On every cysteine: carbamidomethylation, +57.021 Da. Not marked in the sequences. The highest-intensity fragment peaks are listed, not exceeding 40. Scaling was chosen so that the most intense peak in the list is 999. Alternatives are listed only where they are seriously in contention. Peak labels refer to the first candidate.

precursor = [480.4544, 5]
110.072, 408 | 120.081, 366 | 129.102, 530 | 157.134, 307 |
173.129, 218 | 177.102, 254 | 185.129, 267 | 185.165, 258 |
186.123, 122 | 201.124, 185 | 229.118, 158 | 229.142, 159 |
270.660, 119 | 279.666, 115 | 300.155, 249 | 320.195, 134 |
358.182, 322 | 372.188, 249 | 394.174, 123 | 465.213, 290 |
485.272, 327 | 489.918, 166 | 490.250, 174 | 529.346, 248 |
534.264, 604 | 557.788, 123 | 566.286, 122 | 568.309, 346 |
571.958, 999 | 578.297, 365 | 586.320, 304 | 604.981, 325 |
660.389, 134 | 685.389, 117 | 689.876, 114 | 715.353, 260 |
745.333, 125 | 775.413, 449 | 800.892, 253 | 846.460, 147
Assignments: 394.174 = y(3) +CSK, 465.213 = y(4) +A, 578.297 = y(5) +L, 715.353 = y(6) +H, 358.182 = y(6)^2+, 557.788 = y(10)^2+, 800.892 = y(14)^2+, 534.264 = y(14)^3+, 571.958 = y(15)^3+ +L, 604.981 = y(16)^3+ +V, 186.123 = b(2) +GK, 372.188 = b(4) +AD, 485.272 = b(5) +L, 586.320 = b(6) +T, 685.389 = b(7) +V, 129.102 = y(1)-18, 120.081 = b(3)-18^2+, 568.309 = b(6)-18, 157.134 = int. AL-28, 173.129 = int. TV-28, 185.129 = int. AL, 201.124 = int. TV, 229.118 = int. DL, 300.155 = int. ADL, 110.072 = immonium H
Sequences that fit:
1) GKADLTVLDENKNTALHLACSK | 99%
Modifications: only the fixed ones
Formula: C101H172N30O35S
Monoisotopic mass: 2397.2322 Da
Error: +1.4 ppm
Protein match: Serine/threonine-protein phosphatase 6 regulatory ankyrin repeat subunit C (ANKRD52, Q8NB46)
Protein positions: 914-935

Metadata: The specimen is from Homo sapiens. Proteins were cut into peptides with trypsin. Fragmented using HCD.